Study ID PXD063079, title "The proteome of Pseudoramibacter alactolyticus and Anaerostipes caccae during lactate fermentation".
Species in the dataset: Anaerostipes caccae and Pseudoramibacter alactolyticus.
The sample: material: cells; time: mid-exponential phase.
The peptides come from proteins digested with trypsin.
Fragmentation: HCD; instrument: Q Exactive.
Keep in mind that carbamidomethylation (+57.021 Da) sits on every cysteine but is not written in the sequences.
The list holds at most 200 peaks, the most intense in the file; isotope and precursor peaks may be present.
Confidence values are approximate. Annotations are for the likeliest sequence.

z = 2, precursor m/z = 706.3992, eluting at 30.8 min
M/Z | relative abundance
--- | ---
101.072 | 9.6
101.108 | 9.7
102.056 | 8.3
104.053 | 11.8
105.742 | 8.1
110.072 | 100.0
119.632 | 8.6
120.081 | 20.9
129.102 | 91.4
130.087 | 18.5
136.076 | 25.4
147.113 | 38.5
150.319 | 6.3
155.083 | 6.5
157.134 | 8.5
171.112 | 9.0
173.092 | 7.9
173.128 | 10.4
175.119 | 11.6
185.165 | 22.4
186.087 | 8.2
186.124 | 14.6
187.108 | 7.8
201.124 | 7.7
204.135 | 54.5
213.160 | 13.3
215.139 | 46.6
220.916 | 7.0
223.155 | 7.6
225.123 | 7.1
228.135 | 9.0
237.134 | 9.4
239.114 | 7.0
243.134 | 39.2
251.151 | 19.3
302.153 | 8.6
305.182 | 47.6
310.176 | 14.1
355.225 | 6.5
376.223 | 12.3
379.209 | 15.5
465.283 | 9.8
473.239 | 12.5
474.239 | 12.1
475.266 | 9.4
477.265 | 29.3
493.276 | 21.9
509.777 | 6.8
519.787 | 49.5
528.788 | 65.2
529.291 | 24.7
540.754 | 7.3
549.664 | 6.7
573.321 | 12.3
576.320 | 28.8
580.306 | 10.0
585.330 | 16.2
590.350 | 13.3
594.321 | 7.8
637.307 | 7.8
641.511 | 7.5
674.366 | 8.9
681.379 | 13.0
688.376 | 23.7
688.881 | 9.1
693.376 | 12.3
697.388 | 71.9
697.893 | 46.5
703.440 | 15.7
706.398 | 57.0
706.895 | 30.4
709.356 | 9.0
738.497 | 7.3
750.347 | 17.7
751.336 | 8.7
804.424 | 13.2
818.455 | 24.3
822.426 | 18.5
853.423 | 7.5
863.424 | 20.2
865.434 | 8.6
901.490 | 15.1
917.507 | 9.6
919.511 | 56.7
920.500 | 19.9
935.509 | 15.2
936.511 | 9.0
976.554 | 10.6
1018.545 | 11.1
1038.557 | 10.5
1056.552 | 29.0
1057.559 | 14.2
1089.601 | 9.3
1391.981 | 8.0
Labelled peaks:
147.113 → y1
204.135 → y2
305.182 → y3
376.223 → y4
477.265 → y5
590.350 → y6
703.440 → y7
818.455 → y8
919.511 → y9
1056.552 → y10
528.788 → y10 2+
585.330 → y11 2+
243.134 → b2
493.276 → b4
594.321 → b5
709.356 → b6
822.426 → b7
935.509 → b8
129.102 → y1-H2O
130.087 → y1-NH3
186.124 → y2-H2O
187.108 → y2-NH3
573.321 → y6-NH3
901.490 → y9-H2O
1038.557 → y10-H2O
519.787 → y10-H2O 2+
225.123 → b2-H2O
475.266 → b4-H2O
576.320 → b5-H2O
804.424 → b7-H2O
917.507 → b8-H2O
1018.545 → b9-H2O
509.777 → b9-H2O 2+
1089.601 → b10-H2O
102.056 → a1
215.139 → a2
465.283 → a4
697.388 → parent-H2O 2+
155.083 → int. TA-H2O
173.092 → int. TA
223.155 → int. LH-CO
239.114 → int. HT
251.151 → int. LH
101.108 → K immonium
110.072 → H immonium
529.291 → y10 2+ iso1
697.893 → parent-H2O 2+ iso1
936.511 → b8 iso1
1057.559 → y10 iso1
Plausible peptides:
* ELLHTDLITATGK - probable, 90%
Chemical formula: C62H106N16O21; Theoretical neutral mass: 1410.7718 Da; Mass error: +8.5 ppm; Matched intensity: 68%; Bond coverage: 11 of 12; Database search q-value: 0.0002; Protein's organism: Anaerostipes caccae; Observed mass: 1410.784 Da
Likely co-fragmented peptide: LQHVTNNADAGMINYYYK (3+), giving y2 310.176, b3 379.209, y3 473.239, y5 750.347, y6 863.424